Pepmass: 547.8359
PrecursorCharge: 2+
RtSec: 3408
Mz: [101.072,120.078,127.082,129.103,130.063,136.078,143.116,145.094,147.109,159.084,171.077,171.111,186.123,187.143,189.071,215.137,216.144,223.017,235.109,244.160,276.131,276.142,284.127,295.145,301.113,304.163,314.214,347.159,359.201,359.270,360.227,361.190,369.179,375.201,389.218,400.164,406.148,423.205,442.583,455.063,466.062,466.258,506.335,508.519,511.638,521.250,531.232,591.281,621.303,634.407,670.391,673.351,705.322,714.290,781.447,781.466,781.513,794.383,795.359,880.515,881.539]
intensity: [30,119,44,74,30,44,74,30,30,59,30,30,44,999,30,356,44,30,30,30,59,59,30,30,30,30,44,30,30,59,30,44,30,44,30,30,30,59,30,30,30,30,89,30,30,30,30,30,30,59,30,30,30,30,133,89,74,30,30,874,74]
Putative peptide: TLVFQFLVK
Assignment confidence: 70%
Competing matches: none
Neutral mass: 1093.657 Da
Matched peaks: 359.270 = y3 | 506.335 = y4 | 781.466 = y6 | 880.515 = y7 | 215.137 = b2 | 314.214 = b3 | 129.103 = y1-H2O | 187.143 = a2 | 375.201 = internal VFQ | 389.218 = internal QFL | 423.205 = internal FQF | 101.072 = imm. Q | 120.078 = imm. F

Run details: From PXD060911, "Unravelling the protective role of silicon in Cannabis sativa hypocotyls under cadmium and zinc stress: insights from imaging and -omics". Taxon: Cannabis sativa. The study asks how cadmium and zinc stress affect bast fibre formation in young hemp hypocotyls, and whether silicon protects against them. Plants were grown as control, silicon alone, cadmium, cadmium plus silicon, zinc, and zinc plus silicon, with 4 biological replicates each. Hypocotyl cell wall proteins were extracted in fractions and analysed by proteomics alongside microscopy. Sample conditions: material: hypocotyl; treatment: cadmium + silicon. Enzyme used for proteolysis: trypsin. MS2 spectra: CID, acquired on TripleTOF 6600.